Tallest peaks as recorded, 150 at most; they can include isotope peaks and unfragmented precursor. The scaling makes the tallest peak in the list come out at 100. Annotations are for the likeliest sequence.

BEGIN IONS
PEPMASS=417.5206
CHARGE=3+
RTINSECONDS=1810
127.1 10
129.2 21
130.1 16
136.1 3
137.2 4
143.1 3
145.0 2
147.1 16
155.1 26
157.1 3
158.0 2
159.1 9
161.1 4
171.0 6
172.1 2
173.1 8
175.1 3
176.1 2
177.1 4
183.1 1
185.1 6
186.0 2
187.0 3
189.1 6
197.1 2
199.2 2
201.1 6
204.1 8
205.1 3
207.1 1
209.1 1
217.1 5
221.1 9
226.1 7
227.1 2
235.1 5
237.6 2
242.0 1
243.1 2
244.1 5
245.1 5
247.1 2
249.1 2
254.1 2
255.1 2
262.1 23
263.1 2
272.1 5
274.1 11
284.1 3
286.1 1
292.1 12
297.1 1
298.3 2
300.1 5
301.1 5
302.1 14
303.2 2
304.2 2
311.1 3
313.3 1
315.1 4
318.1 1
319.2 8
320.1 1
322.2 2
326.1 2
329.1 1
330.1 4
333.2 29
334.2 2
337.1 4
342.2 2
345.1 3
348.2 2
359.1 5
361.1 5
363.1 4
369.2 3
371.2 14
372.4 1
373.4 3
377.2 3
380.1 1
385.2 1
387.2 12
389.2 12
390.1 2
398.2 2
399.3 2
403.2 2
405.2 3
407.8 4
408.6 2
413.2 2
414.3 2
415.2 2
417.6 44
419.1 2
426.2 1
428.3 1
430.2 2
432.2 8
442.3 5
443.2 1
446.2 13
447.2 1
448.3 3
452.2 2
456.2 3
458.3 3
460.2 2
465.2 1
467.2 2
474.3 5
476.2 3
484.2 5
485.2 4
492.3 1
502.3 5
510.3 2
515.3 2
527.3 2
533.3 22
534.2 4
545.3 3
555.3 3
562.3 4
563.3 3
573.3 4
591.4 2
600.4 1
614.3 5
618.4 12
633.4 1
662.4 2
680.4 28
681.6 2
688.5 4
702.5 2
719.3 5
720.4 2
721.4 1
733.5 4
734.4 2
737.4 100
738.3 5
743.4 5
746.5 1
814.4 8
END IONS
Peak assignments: a(2) or y(1)-H2O at 129.2 | y(1) at 147.1 | b(2) at 157.1 | y(2) at 204.1 | a(3) at 244.1 | b(3) at 272.1 | y(3)-NH3 at 302.1 | y(3) at 319.2 | b(4) at 359.1 | y(8)²⁺ at 389.2 | y(4) at 432.2 | a(5) at 446.2 | b(5)-H2O at 456.2 | b(7) at 618.4
Candidates:
#1 VGDSDGSSNLDGK, 99%
Modified residues: none; Matched intensity: 16%; Bond coverage: 9 of 12; Organism: Homo sapiens; Observed mass: 1249.540 Da

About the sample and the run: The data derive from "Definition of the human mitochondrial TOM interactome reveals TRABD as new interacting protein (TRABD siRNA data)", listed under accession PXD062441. Sample: Homo sapiens. The sample: strain: HEK293 Flp-In T-REx; material: whole cell lysate; medium: SILAC DMEM high glucose with 10% dialyzed FBS; time: 72 h after siRNA transfection; silac mix: TRABD siRNA versus non-targeting siRNA. The proteins were cleaved with trypsin. Fragment spectra were generated by HCD and measured on Orbitrap Ascend. Fragment masses are of low resolution, good to about 0.5 m/z.